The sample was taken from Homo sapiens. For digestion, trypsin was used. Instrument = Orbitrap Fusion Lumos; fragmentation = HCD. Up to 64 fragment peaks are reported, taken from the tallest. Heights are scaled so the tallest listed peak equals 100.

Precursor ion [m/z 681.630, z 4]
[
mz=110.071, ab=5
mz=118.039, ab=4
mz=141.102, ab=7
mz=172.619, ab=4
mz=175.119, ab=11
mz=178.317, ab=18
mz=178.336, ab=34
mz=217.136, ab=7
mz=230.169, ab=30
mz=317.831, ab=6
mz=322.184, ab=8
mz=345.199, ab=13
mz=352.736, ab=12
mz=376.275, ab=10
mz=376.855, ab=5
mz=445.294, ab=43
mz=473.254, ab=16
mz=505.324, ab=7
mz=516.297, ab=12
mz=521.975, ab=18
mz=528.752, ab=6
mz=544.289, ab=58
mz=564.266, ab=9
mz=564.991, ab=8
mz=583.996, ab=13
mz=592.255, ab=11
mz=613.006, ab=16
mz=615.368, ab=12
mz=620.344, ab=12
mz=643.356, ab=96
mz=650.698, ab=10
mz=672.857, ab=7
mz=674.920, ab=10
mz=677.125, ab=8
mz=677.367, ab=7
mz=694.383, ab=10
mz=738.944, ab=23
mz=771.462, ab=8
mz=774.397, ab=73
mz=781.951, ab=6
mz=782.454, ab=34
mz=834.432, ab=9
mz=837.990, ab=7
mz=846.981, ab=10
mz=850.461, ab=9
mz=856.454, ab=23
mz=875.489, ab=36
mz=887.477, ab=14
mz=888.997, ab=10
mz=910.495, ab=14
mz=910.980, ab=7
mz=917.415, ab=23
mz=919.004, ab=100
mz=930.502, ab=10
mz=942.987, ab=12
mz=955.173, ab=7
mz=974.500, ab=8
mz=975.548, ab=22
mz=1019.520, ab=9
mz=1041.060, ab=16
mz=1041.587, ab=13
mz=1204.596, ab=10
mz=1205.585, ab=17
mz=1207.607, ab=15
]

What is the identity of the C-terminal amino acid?
R, that is, arginine.

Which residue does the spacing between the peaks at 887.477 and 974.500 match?
Gap: 87.023 | Match: serine (S) | Residue mass: 87.032

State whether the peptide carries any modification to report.
Yes. Modification(s): a TMT 6/10/11-plex tag on the N-terminus, a TMT 6/10/11-plex tag on K14 and a TMT 6/10/11-plex tag on K19.

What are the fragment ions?
175.119 (y1); 352.736 (y4²⁺); 674.920 (y8²⁺); 738.944 (y10²⁺); 782.454 (y11²⁺); 521.975 (y11³⁺); 846.981 (y12²⁺); 564.991 (y12³⁺); 875.489 (y13²⁺); 583.996 (y13³⁺); 919.004 (y14²⁺); 613.006 (y14³⁺); 975.548 (y15²⁺); 650.698 (y15³⁺); 1041.060 (y16²⁺); 694.383 (y16³⁺); 345.199 (b1); 473.254 (b2); 544.289 (b3); 643.356 (b4); 774.397 (b5); 887.477 (b6); 974.500 (b7); 850.461 (b19³⁺); 910.495 (y14-NH3²⁺); 516.297 (a3); 677.125 (parent-H2O⁴⁺); 677.367 (parent-NH3⁴⁺); 230.169 (cleaved tag)

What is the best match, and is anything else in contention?
1) [+229.1629]-DQAVMISGESGAGK[+229.1629]TEATK[+229.1629]R	0.99

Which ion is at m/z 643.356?
The signal at m/z 643.356 is annotated b4: the first 4 residues (DQAV), charge 1+.

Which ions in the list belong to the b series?
b1, b2, b3, b4, b5, b6, b7 and b19.

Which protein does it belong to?
Unconventional myosin-Ic (MYO1C, O00159), residues 133 to 152.

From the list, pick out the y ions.
y1, y4, y8, y10, y11, y12, y13, y14, y15 and y16.